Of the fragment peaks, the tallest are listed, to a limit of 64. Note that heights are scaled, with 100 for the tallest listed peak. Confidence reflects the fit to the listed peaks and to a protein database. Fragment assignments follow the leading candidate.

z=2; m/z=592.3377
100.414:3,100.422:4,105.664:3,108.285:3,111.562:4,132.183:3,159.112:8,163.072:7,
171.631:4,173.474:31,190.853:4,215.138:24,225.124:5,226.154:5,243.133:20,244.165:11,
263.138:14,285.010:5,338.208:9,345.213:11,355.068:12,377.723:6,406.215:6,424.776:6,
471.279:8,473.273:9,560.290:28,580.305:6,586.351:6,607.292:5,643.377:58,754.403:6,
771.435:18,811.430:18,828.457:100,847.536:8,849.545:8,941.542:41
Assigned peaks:
828.457	y8
643.377	y6
941.542	y9
215.138	a2
243.133	b2
811.430	y8-NH3
771.435	y7
345.213	y3
244.165	y2
473.273	y4
338.208	b3-H2O
471.279	y9^2+
580.305	b6-H2O
406.215	y8-NH3^2+
586.351	y5
754.403	y7-NH3
225.124	b2-H2O
226.154	y2-H2O
Putative IDs:
  ELLGQGIQTPK (confident)
Modified residues: none; Calculated mass: 1182.6608 Da; Precursor error: +0.0 ppm; Bonds covered: 8 of 10; Protein match: Eukaryotic translation initiation factor 3 subunit C (tif303, B6K8A3); Protein's organism: Schizosaccharomyces japonicus; Measured neutral mass: 1182.661 Da; Order not shown by the fragments: E1-L2, P10-K11

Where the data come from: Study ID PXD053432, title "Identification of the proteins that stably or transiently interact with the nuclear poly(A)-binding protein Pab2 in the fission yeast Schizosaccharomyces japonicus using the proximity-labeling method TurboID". Biological source: Schizosaccharomyces japonicus. Sample details: material: vegetative cells; genotype: Pab2-TurboID fusion; treatment: bait: Pab2-TurboID proximity labeling; extract: streptavidin enrichment of biotinylated proteins. The proteins underwent trypsin digestion. Note that the data were acquired on Orbitrap Fusion with HCD fragmentation.